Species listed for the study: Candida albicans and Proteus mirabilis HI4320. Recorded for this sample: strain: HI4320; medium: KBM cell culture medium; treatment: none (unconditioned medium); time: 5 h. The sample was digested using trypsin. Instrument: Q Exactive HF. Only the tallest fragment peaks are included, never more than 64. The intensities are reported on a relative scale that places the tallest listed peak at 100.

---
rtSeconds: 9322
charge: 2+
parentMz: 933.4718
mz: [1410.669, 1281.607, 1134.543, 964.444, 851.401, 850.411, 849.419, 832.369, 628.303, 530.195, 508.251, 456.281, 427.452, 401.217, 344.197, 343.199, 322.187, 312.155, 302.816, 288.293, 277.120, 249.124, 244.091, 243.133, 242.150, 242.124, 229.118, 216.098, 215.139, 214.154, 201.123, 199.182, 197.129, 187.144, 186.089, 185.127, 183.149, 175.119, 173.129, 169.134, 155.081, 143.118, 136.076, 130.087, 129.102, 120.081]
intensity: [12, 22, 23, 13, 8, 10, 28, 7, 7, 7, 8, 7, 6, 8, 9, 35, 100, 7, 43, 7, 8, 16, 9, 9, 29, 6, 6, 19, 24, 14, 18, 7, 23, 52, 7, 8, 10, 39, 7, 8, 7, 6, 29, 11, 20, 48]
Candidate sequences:
- TLQIEFGIDNNLADFR | high
Chemical formula: C83H128N22O27 | Calculated mass: 1864.9319 Da | Precursor error: -1.5 ppm | Matched intensity: 67% | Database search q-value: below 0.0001 | Protein match: Protease 3 (ptrA, B4F2F8) | Observed mass: 1864.929 Da | Order not shown by the fragments: T1-L2, G7-I8, N10-L12, A13-D14
What each peak is: 175.12 = y1; 322.19 = y2; 508.25 = y4; 849.42 = y7; 964.44 = y8; 1134.54 = y10; 1281.61 = y11; 1410.67 = y12; 215.14 = b2; 343.20 = b3; 456.28 = b4; 197.13 = b2-H2O; 187.14 = a2; 185.13 = int LA; 201.12 = int ID-CO; 214.15 = int LQ-CO; 229.12 = int ID; 242.15 = int LQ; 243.13 = int IE; 249.12 = int EF-CO; 277.12 = int EF; 120.08 = imm F